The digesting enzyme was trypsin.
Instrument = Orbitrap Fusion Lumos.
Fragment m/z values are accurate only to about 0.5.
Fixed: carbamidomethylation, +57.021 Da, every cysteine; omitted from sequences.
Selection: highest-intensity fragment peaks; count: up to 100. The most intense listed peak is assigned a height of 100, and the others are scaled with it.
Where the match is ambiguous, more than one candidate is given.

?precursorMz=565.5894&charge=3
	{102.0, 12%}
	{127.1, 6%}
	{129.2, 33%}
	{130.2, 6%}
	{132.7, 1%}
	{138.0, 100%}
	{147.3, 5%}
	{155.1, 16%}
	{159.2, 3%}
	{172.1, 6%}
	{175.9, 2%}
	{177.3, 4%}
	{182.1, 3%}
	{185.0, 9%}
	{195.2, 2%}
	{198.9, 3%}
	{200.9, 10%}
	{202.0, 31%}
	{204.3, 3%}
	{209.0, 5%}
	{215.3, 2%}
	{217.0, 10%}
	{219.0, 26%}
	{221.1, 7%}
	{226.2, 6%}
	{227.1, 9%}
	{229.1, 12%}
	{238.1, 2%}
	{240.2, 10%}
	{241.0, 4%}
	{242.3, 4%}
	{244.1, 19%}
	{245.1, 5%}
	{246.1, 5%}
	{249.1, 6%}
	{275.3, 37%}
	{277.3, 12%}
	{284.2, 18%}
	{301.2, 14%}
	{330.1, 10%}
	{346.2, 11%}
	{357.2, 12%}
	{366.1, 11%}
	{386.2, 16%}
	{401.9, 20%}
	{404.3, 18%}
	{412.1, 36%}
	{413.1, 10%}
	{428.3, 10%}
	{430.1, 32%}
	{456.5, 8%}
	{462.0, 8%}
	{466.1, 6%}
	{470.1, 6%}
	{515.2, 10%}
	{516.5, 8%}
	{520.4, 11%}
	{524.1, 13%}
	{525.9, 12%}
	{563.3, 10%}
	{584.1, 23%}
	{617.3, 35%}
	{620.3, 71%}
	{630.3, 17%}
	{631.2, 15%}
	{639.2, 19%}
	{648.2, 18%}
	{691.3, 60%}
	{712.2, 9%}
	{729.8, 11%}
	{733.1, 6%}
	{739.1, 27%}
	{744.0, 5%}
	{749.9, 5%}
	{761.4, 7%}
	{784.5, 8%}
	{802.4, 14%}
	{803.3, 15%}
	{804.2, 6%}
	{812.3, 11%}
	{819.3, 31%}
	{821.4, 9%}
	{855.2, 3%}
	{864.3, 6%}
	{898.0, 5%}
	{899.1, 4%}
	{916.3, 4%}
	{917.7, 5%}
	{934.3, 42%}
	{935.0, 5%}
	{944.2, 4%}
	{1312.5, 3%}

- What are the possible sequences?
  AM[+15.9949]ENGEIDQASEEKK
Confidence in the match: secure
Next best: none close

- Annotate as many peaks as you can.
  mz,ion
138.0,y2++
219.0,b2
275.3,y2
330.1,b3-H2O
346.2,y6++
386.2,y3-H2O
404.3,y3
412.1,y11+++
462.0,b4
515.2,y4-H2O or y9-H2O++
524.1,y9++
617.3,y11++
620.3,y5
648.2,b6
691.3,y6
729.8,y13-H2O++
739.1,y13++
761.4,b7
803.3,y14-H2O++
812.3,y14++
819.3,y7
934.3,y8